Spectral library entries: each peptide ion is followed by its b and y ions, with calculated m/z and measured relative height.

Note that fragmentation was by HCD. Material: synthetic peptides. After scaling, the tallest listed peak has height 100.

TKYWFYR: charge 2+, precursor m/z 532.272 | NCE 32
(175.1190,16) y1
(230.1499,16) b2
(338.1823,4) y2
(393.2133,9) b3
(481.7478,5) y6(2+)
(485.2507,14) y3
(671.3300,42) y4
(834.3933,100) y5
(962.4883,1) y6

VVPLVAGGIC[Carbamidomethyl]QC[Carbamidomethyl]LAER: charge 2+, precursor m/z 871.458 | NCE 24
(175.1190,2) y1
(199.1441,2) b2
(296.1969,2) b3
(304.1616,1) y2
(375.1987,2) y3
(409.2809,5) b4
(508.3493,5) b5
(579.3865,4) b6
(636.4079,2) b7
(648.3134,2) y5
(667.3212,3) y12(2+)
(693.4294,1) b8
(772.3896,100) y14(2+)
(776.3719,2) y6
(806.5134,2) b9
(821.9238,2) y15(2+)
(936.4026,8) y7
(1049.4867,2) y8
(1106.5082,6) y9
(1163.5295,19) y10
(1234.5667,20) y11
(1333.6351,6) y12
(1446.7192,1) y13
(1543.7720,4) y14

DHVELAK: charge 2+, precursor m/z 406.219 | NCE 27
(147.1128,72) y1
(218.1499,22) y2
(253.0931,100) b2
(331.2340,11) y3
(348.7056,61) y6(2+)
(352.1616,33) b3
(460.2766,22) y4
(481.2041,42) b4
(559.3450,78) y5
(594.2882,32) b5
(665.3253,25) b6

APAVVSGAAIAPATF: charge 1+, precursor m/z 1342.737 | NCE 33
(169.0972,40) b2
(240.1343,31) b3
(267.1339,17) y2
(339.2027,49) b4
(435.2238,29) y4
(438.2711,34) b5
(506.2609,14) y5
(525.3031,16) b6
(582.3246,43) b7
(653.3617,100) b8
(724.3988,77) b9
(837.4828,21) b10
(908.5200,7) b11

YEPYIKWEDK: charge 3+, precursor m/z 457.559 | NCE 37
(147.1128,75) y1
(262.1397,62) y2
(293.1132,31) b2
(391.1823,31) y3
(491.2556,12) y7(2+)
(539.7820,19) y8(2+)
(577.2617,100) y4
(705.3566,69) y5
(818.4407,50) y6
(981.5040,31) y7